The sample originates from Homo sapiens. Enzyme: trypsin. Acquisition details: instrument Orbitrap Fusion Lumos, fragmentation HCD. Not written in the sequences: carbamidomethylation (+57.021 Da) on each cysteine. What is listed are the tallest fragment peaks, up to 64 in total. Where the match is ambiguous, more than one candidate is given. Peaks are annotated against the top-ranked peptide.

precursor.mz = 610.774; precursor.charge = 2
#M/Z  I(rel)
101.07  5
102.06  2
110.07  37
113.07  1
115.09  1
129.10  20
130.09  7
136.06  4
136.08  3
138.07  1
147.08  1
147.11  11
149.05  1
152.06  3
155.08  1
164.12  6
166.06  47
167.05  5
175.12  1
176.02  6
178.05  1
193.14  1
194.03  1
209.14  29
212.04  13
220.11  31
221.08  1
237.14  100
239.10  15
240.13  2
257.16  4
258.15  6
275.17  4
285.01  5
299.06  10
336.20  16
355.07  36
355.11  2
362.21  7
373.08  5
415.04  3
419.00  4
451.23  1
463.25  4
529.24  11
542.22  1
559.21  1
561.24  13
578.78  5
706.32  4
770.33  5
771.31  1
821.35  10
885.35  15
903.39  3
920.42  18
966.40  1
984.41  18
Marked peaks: y1 +K at 147.11, y2 +Q at 275.17, y3 +S at 362.21, y4 +T at 463.25, y7 +DCM[+15.9949] at 885.35, y8 +V at 984.41, y9^2 +H at 561.24, b2 +VH at 237.14, b3 +V at 336.20, b4 +D at 451.23, y1-18 at 129.10, y1-17 at 130.09, y2-18 at 257.16, y2-17 at 258.15, y7-64 at 821.35, y8-64 at 920.42, y8-18 at 966.40, y9-64^2 at 529.24, a2 at 209.14, prec-64^2 at 578.78, immonium Q at 101.07, immonium H at 110.07
Sequence: VHVDCM[+15.9949]TSQK
How sure: 99%
Mods: oxidation on M6
Chemical formula: C48H81N15O18S2
Monoisotopic mass: 1219.5325 Da
Intensity explained: 60%
Protein: Multifunctional protein CAD (CAD, P27708)
Species: Homo sapiens
Neutral mass: 1219.533 Da
Order taken from the database: C5-M6